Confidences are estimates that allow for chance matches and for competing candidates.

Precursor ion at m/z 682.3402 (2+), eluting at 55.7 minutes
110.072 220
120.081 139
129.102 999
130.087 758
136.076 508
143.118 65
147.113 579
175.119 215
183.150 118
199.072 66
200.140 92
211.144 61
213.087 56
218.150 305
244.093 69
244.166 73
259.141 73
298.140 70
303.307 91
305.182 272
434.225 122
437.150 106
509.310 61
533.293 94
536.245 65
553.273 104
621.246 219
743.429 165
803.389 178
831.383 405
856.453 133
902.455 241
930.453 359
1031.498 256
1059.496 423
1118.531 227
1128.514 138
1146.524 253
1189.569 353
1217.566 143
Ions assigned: 147.113 y1; 218.150 y2; 305.182 y3; 434.225 y4; 533.293 y5; 743.429 y7; 621.246 b5; 831.383 b7; 930.453 b8; 1059.496 b9; 1146.524 b10; 1217.566 b11; 129.102 y1-H2O; 130.087 y1-NH3; 200.140 y2-H2O; 1128.514 b10-H2O; 803.389 a7; 902.455 a8; 1031.498 a9; 1118.531 a10; 1189.569 a11; 183.150 internal PI-CO; 211.144 internal PI; 136.076 imm(Y)
Peptide matches:
1. C[+39.9949]TGYRPIVESAK: 0.70

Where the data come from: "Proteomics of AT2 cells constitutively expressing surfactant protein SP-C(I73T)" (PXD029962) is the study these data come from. Species: Mus musculus. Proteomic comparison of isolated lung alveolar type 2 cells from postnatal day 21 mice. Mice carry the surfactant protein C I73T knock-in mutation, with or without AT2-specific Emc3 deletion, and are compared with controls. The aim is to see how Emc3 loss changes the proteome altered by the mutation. Experimental condition: strain: C57BL/6J; material: isolated lung alveolar type 2 cells; genotype: wild type (WT/CreERT). The peptides come from proteins digested with trypsin. Instrument used: Q Exactive HF. Fragmentation used: HCD.